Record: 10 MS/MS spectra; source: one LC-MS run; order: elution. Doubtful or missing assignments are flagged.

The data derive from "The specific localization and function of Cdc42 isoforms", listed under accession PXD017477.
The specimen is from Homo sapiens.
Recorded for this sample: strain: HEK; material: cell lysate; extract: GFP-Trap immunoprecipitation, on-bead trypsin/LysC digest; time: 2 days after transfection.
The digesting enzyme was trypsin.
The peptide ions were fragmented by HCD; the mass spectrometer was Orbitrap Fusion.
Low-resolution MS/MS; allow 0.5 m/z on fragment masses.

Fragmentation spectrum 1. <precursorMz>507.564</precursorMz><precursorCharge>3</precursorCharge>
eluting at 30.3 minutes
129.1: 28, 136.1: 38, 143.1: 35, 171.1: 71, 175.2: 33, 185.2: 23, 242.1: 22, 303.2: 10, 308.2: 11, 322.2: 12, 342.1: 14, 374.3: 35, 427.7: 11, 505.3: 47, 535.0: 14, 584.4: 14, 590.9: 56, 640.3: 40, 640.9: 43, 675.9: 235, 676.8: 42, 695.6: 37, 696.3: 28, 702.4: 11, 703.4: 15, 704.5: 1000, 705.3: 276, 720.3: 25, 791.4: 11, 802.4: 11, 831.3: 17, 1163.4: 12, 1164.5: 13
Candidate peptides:
* IGAVNCGDD[-18.0106]RM[+15.9949]LCR (30%)
* IGAVNCGD[-18.0106]DRM[+15.9949]LCR (10%)
* something else (60%)
Too few site-determining ions to place the modification firmly.
What each peak is (best match): 143.1 a2+; 171.1 b2+; 175.2 y1+; 242.1 b3+; 374.3 y3-NH3+; 590.9 y10++; 640.3 y11++; 675.9 y12++; 704.5 y13++

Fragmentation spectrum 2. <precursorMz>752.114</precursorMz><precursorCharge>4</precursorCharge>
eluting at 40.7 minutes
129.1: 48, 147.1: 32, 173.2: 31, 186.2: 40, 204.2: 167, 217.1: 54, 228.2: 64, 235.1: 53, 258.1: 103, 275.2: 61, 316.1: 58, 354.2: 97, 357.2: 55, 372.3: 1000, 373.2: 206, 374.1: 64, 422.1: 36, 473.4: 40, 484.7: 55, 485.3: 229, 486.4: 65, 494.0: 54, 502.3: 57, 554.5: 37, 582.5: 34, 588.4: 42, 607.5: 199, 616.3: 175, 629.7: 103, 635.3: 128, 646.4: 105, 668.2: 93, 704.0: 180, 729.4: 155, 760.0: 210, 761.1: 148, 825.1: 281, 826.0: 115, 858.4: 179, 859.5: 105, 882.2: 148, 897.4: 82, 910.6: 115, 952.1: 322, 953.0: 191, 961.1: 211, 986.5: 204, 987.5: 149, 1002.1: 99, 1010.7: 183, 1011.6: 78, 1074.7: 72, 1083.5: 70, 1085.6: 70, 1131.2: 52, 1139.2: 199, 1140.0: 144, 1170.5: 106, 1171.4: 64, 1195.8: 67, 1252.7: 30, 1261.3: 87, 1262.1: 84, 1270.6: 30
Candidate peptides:
* GRGGPPGQFHDNAN[+0.9840]GGQNGTVQEIMIPAGK (80%)
* GRGGPPGQFHDN[+0.9840]ANGGQNGTVQEIMIPAGK (5%)
* GRGGPPGQFHDNANGGQN[+0.9840]GTVQEIMIPAGK (5%)
Too few site-determining ions to place the modification firmly.
What each peak is (best match): 129.1 y1-H2O+; 147.1 y1+; 204.2 y2+; 258.1 y3-NH3+; 275.2 y3+; 354.2 y4-H2O+ or b8++; 372.3 y4+; 373.2 y4+ iso1; 485.3 y5+; 486.4 y5+ iso1; 494.0 y9++; 607.5 b19+++; 616.3 y6+; 646.4 b13++; 704.0 b14++; 729.4 y7+; 825.1 b17++; 858.4 y8+ or y17++; 882.2 b18++; 910.6 b19++; 952.1 b20-H2O++; 961.1 b20++; 986.5 y9+; 987.5 y9+ iso1; 1010.7 b21++; 1074.7 b22++; 1085.6 y10+; 1139.2 b23++; 1195.8 b24++; 1261.3 b25++

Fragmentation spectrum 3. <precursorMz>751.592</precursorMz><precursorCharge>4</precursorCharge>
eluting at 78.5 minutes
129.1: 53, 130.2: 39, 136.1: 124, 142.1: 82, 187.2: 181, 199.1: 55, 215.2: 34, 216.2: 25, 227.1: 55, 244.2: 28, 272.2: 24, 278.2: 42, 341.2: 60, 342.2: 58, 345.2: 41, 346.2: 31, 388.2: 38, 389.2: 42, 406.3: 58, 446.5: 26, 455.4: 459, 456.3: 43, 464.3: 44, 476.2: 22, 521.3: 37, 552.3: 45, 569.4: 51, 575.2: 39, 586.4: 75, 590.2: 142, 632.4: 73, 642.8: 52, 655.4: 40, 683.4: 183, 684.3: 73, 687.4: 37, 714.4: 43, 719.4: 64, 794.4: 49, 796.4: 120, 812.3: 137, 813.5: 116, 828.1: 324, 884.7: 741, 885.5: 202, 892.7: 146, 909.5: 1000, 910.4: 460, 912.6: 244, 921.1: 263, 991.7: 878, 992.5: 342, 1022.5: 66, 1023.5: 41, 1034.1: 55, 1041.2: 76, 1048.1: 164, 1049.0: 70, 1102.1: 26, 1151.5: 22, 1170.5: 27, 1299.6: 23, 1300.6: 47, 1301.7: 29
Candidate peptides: unassigned

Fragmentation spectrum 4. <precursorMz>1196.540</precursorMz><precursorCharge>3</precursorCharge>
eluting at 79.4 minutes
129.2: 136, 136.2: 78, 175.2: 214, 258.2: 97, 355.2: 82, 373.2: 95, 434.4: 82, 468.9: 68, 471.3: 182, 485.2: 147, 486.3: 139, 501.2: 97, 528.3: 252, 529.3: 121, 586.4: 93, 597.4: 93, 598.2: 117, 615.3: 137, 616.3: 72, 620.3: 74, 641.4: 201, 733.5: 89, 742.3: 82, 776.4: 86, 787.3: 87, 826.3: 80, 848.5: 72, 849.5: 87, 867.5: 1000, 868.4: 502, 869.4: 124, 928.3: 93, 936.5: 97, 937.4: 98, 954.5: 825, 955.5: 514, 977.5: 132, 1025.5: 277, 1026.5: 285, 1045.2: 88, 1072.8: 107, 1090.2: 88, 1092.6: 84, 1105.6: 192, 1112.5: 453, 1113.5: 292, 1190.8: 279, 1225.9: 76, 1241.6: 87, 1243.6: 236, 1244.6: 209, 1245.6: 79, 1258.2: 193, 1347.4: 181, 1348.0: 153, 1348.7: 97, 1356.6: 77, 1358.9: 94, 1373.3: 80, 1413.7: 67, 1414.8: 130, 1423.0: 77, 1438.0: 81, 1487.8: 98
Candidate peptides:
* GAEQDNPNQYSW[+15.9949]GENYAGSSGLMSASPELGPAQR as its M+3 isotope (50%)
* GAEQDNPNQYSWGENYAGSSGLM[+15.9949]SASPELGPAQR as its M+3 isotope (15%)
* GAEQDNPNQ[+0.9840]YSWGENYAGSSGLM[+15.9949]SASPELGPAQR as its M+2 isotope (10%)
* GAEQDNPN[+0.9840]QYSWGENYAGSSGLM[+15.9949]SASPELGPAQR as its M+2 isotope (5%)
* something else (20%)
What each peak is (best match): 129.2 b2+; 136.2 imm(Y); 175.2 y1+; 258.2 b3+; 434.4 y8++; 471.3 y4+; 501.2 b5+; 528.3 y5+; 598.2 b6-NH3+; 615.3 b6+; 616.3 b6+ iso1; 641.4 y6+; 826.3 b8+; 849.5 y8-H2O+ or y18-H2O++; 867.5 y8+; 868.4 y8+ iso1; 936.5 y9-H2O+ or b9-H2O+; 937.4 b9-NH3+ or y9-NH3+; 954.5 y9+; 955.5 y9+ iso1; 1025.5 y10+; 1090.2 y22++; 1112.5 y11+; 1113.5 y11+ iso1; 1243.6 y12+; 1244.6 y12+ iso1; 1356.6 y13+; 1413.7 y14+

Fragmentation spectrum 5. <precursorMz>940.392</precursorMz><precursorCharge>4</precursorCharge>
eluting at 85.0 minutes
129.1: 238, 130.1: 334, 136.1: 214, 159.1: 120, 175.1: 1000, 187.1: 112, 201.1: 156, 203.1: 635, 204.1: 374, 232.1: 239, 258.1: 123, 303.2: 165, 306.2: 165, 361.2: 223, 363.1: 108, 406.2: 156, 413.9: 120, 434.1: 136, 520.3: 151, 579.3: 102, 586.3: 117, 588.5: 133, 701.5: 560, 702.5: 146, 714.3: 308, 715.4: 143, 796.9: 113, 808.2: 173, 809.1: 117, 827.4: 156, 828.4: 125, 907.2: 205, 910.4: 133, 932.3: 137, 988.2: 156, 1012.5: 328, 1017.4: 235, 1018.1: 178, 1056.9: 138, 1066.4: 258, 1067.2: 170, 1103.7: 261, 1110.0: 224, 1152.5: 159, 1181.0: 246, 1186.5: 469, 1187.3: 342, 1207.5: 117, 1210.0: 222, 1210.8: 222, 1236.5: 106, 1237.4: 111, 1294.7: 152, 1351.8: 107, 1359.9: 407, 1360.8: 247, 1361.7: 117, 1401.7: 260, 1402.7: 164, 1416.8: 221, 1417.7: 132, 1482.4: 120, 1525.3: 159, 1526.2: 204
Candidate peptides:
* MACGAEFS[-18.0106]MIM[+15.9949]DCKGNLYSFGCPEYGQLGHNSDGK (10%)
* MACGAEFSM[+15.9949]IMD[-18.0106]CKGNLYSFGCPEYGQLGHNSDGK (10%)
* MACGAEFS[-18.0106]M[+15.9949]IMDCKGNLYSFGCPEYGQLGHNSDGK (10%)
* MACGAE[-18.0106]FSM[+15.9949]IMDCKGNLYSFGCPEYGQLGHNSDGK (5%)
* something else (65%)
Too few site-determining ions to place the modification firmly.
What each peak is (best match): 129.1 y1-H2O+; 130.1 y1-NH3+; 136.1 imm(Y); 175.1 a2+; 187.1 y2-NH3+; 203.1 b2+; 204.1 y2+; 306.2 b3+; 363.1 b4+; 406.2 y4+; 434.1 b5+; 520.3 y5+; 588.5 y11++; 701.5 y13++; 714.3 y7+; 715.4 y7+ iso1; 827.4 y8+; 910.4 b9+; 1012.5 y10+; 1066.4 y29+++; 1186.5 y22++ or y33+++; 1210.0 y34+++; 1237.4 y23++; 1401.7 y13+; 1525.3 y28++

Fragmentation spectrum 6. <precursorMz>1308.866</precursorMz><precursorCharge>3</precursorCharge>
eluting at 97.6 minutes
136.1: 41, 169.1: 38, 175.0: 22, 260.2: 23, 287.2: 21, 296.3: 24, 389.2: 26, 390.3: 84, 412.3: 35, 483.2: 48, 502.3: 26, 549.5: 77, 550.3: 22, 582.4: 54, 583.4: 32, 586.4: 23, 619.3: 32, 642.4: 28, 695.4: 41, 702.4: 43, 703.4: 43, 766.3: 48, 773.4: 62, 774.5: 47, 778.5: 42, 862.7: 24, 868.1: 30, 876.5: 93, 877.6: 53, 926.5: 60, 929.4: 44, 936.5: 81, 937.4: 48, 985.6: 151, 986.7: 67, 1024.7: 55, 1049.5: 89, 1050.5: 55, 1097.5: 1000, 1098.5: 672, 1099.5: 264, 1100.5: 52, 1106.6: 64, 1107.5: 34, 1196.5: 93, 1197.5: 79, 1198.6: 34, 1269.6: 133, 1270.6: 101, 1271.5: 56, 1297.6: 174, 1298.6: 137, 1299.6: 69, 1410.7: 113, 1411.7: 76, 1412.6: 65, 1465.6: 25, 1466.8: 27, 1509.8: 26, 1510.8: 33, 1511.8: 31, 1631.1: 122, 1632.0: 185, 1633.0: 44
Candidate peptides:
* DGQQKQM[+15.9949]PMCD[-18.0106]NHDDGETAAIILCNVCGNLCTDCDR (10%)
* DGQQKQM[+15.9949]PMCDNHD[-18.0106]DGETAAIILCNVCGNLCTDCDR (5%)
* DGQQKQM[+15.9949]PMCDNHDD[-18.0106]GETAAIILCNVCGNLCTDCDR (5%)
* DGQQKQM[+15.9949]PMCDNHDDGET[-18.0106]AAIILCNVCGNLCTDCDR (5%)
* something else (75%)
Too few site-determining ions to place the modification firmly.
What each peak is (best match): 175.0 y1+; 582.4 b10++; 929.4 b8+

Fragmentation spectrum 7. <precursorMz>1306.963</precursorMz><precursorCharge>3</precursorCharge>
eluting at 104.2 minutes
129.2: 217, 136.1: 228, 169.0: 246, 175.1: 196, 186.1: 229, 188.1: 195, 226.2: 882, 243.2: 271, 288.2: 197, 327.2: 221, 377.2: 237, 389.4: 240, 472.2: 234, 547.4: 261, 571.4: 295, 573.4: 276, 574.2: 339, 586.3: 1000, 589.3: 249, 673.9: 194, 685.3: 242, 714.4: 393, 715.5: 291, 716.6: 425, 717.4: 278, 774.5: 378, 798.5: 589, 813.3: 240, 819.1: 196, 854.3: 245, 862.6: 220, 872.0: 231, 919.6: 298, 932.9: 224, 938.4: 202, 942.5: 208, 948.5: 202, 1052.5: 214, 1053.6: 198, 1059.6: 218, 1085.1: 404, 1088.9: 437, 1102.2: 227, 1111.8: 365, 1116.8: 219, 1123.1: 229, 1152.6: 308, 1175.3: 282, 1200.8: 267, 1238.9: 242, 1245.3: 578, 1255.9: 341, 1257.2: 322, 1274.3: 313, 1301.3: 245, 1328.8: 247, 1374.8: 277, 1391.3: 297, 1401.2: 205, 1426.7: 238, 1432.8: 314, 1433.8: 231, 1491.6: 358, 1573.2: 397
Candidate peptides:
* ANPQYTVYSQASTMSIPVAMETDGPLFEDVQMLRK as its M+1 isotope (40%)
* ANPQYTVYSQASTMSIPVAMETDGPLFEDVQ[+0.9840]MLRK (15%)
* something else (45%)
The extra dalton could be deamidation or an isotope peak.
What each peak is (best match): 129.2 y1-H2O+; 136.1 imm(Y); 169.0 b2-NH3+; 186.1 b2+; 547.4 y4+; 574.2 b5+; 774.5 y6+; 872.0 b16++; 1088.9 y19++; 1152.6 b10+; 1245.3 y33+++ or y22-H2O++; 1374.8 y25-H2O++; 1432.8 y12+; 1433.8 y12+ iso1; 1491.6 y27++; 1573.2 y28++ or b29++

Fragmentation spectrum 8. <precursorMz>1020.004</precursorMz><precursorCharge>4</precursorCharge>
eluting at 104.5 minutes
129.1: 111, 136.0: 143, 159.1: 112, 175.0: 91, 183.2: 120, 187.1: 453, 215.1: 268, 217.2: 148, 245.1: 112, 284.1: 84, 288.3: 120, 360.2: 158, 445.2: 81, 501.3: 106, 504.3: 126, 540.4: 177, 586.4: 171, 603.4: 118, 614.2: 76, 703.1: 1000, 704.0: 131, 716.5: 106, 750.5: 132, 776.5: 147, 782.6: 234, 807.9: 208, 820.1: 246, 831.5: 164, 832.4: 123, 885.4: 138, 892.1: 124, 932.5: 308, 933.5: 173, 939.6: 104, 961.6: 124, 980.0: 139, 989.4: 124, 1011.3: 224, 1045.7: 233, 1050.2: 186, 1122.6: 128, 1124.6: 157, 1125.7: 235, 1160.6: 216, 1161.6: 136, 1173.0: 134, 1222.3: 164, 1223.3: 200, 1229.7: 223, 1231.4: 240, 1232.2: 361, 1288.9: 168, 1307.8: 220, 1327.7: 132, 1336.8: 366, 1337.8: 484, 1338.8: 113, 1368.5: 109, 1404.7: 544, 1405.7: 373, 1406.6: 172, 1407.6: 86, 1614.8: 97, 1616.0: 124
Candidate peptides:
* TLPADQKPECRPYWEKDDASMPLPFDLTDIVSELR as its M+1 isotope (90%)
What each peak is: 136.0 imm(Y); 159.1 imm(W); 175.0 y1+; 187.1 a2+; 215.1 b2+; 284.1 a3+; 288.3 y2+; 504.3 y4+; 586.4 y5-NH3+; 603.4 y5+; 703.1 y12++; 716.5 y6+; 750.5 b13++; 807.9 y14++; 831.5 y7+; 932.5 y8+; 933.5 y8+ iso1; 1011.3 b26+++; 1045.7 y9+; 1122.6 b19++ or y20-H2O++; 1160.6 y10+; 1161.6 y10+ iso1; 1307.8 y11+; 1327.7 b23-H2O++; 1336.8 b23++ or b12+; 1404.7 y12+; 1405.7 y12+ iso1; 1614.8 y14+

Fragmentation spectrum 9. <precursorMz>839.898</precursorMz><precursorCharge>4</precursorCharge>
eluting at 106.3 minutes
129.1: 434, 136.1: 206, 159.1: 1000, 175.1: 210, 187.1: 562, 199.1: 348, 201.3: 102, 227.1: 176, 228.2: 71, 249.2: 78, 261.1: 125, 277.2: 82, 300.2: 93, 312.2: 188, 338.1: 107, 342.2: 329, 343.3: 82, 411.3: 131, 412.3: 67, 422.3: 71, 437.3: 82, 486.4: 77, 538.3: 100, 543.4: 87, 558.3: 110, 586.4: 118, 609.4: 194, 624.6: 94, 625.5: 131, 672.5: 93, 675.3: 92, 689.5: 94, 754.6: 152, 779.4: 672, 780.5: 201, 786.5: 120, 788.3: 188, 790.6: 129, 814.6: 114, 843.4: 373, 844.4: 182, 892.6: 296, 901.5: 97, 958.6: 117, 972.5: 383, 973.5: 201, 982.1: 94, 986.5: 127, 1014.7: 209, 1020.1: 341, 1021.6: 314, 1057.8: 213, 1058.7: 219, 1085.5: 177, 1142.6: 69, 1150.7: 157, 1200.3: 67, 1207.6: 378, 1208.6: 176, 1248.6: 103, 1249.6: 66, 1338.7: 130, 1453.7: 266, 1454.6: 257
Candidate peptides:
* SVLGGDCLLKFS[-18.0106]LDVCEAM[+15.9949]EYLEGNNFVHR (15%)
* SVLGGD[-18.0106]CLLKFSLDVCEAM[+15.9949]EYLEGNNFVHR (10%)
* SVLGGDCLLKFSLD[-18.0106]VCEAM[+15.9949]EYLEGNNFVHR (5%)
* something else (70%)
Too few site-determining ions to place the modification firmly.
What each peak is (best match): 136.1 imm(Y); 159.1 a2+; 175.1 y1+; 187.1 b2+; 300.2 b3+; 312.2 y2+; 411.3 y3+; 422.3 y7++; 543.4 y9++; 558.3 y4+; 672.5 y5+; 689.5 y11++; 786.5 y6+; 843.4 y7+; 844.4 y7+ iso1; 958.6 a10+; 972.5 y8+; 973.5 y8+ iso1; 986.5 b10+; 1020.1 y27+++; 1021.6 y17++; 1057.8 y28+++; 1085.5 y9+; 1248.6 y10+; 1249.6 y10+ iso1

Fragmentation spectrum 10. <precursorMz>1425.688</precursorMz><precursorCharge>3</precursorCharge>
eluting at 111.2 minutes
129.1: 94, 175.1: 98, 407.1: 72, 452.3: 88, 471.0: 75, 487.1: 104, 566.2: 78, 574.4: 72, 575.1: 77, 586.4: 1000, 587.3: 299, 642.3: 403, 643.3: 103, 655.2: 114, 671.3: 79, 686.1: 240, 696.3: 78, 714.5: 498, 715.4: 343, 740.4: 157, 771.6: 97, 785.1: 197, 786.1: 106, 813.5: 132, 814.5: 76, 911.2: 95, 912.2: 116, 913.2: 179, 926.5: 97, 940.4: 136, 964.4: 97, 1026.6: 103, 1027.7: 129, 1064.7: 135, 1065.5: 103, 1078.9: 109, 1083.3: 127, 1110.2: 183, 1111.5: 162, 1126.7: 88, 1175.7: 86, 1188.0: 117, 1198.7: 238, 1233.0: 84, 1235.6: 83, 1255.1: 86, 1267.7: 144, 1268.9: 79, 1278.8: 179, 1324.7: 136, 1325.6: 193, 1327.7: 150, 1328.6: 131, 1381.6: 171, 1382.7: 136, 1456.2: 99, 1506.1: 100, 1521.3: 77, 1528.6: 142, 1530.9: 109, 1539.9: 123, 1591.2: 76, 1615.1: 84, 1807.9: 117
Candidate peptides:
* RLQEDPPAGVSGAPSENNIMVWNAVIFGPEGTPFEDGTFK as its M+1 isotope (65%)
* RLQEDPPAGVSGAPSENN[+0.9840]IMVWNAVIFGPEGTPFEDGTFK (10%)
* RLQEDPPAGVSGAPSEN[+0.9840]NIMVWNAVIFGPEGTPFEDGTFK (5%)
* something else (20%)
What each peak is (best match): 129.1 a1+ or y1-H2O+; 452.3 y4+; 471.0 y8++; 642.3 b5+; 643.3 b5+ iso1; 696.3 y6+; 940.4 y8+; 964.4 b9+; 1267.7 b24++; 1278.8 b13+; 1324.7 y12+; 1381.6 y13+; 1382.7 y13+ iso1; 1528.6 y14+; 1807.9 y35-H2O++